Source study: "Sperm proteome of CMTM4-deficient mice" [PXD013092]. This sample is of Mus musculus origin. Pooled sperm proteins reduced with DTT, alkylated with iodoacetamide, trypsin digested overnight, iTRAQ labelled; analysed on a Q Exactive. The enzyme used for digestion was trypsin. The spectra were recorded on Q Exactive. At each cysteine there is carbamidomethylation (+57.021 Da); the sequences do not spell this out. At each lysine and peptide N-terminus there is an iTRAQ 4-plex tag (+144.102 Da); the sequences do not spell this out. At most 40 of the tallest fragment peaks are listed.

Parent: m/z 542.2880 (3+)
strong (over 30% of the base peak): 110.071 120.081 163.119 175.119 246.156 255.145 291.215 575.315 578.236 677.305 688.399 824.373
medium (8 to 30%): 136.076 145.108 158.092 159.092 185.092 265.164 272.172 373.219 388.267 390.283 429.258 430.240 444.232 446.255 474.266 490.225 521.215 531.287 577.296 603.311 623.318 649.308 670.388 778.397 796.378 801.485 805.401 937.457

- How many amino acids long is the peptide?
  13 residues.

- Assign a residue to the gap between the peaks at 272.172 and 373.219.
  Gap: 101.047 | Match: threonine (T) | Residue mass: 101.048

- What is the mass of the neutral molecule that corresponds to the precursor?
  Evaluating 3 × (m/z − 1.00728) gives 1623.842 Da.

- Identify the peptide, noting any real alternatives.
  CSEGVFLLTTTPR
Assignment confidence: very strong

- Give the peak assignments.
  120.081 [F immonium] | 145.108 [tag ion] | 158.092 [y1-NH3] | 175.119 [y1] | 255.145 [y2-NH3] | 272.172 [y2] | 373.219 [y3] | 474.266 [y4] | 521.215 [b3] | 575.315 [y5] | 578.236 [b4] | 649.308 [a5] | 670.388 [y6-H2O] | 677.305 [b5] | 688.399 [y6] | 796.378 [a6] | 801.485 [y7] | 824.373 [b6] | 937.457 [b7]